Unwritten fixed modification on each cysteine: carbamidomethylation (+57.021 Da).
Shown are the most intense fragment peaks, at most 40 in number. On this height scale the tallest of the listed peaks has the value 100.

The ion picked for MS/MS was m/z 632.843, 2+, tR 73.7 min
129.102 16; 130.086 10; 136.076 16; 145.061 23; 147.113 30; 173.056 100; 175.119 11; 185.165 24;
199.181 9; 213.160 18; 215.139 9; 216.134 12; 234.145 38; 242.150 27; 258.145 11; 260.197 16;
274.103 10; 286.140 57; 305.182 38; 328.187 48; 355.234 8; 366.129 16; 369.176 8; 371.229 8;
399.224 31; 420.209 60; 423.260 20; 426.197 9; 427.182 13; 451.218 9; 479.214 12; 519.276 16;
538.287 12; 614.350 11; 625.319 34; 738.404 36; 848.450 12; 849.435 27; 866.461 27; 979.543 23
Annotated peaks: b1 173.056, b2 286.140, y6 738.404, y5 625.319, b3 399.224, y1 147.113, y7-NH3 849.435, y7 866.461, int(IQ) 242.150, y8 979.543, a1 145.061, y3 423.260, int(SDY) 366.129, y1-H2O 129.102, immonium Y 136.076, y2 260.197, int(LSDY) 479.214, y7-H2O 848.450, y4 538.287, a2 258.145, y1-NH3 130.086, a3 371.229, int(IIQ) 355.234
Peptide: (+43.01)-EIIQLSDYLK 0.99
Modified residues: carbamylation on the N-terminus | Chemical formula: C57H93N13O19 | Intensity explained: 63% | Taxon: Homo sapiens | Residues whose order the peaks leave open: none

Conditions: Sample origin: Homo sapiens. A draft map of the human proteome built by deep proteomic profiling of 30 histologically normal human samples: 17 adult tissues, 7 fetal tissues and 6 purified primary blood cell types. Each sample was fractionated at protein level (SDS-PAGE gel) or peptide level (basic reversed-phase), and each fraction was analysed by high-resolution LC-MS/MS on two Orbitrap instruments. Protein cleavage by trypsin. Fragmented using HCD.